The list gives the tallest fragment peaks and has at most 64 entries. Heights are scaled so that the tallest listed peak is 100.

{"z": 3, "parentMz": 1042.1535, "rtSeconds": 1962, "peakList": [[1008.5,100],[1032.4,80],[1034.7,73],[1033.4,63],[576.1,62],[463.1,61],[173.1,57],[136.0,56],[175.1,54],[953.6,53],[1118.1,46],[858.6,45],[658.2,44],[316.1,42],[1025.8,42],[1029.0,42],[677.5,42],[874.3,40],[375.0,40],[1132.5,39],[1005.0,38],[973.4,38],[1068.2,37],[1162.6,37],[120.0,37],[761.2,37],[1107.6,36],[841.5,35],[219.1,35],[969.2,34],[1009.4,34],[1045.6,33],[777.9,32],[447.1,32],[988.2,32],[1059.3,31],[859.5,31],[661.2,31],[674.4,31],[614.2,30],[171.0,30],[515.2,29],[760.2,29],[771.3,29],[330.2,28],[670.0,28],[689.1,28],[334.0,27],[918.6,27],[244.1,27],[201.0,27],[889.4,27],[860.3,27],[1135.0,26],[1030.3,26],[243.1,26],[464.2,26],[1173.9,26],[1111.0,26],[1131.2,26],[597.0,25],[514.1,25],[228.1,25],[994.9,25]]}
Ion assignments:
463.1 y(4)+
677.5 y(6)+
1008.5 y(9)+
1107.6 y(10)+
953.6 y(18)++
1068.2 y(20)++
1173.9 y(22)++
375.0 b(3)+
576.1 b(5)+
994.9 y(19)-H2O++
689.1 b(6)-H2O+
760.2 b(7)-H2O+
219.1 a(2)+
889.4 y(16)++ or y(8)-H2O+
136.0 Imm-Y
464.2 y(4)+ isotope
Sequence: DMQNSMALVQTAGGSLYSYVTDDDVTSKK
Confidence: 90%
Modified residues: none | Theoretical neutral mass: 3123.4376 Da | Precursor error: +0.3 ppm | Share of listed intensity explained: 28% | Order not shown by the fragments: D1-Q3, N4-S5, M6-A7, L8-V9, Q10-T11, A12-Y19, T21-D23, D24-V25, T26-K29

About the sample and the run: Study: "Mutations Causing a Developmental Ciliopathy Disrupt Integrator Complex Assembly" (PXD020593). Species in the dataset: Drosophila melanogaster and Homo sapiens. Protease used: trypsin. Data were collected on Orbitrap Fusion. Expect fragment mass errors of up to 0.5 m/z.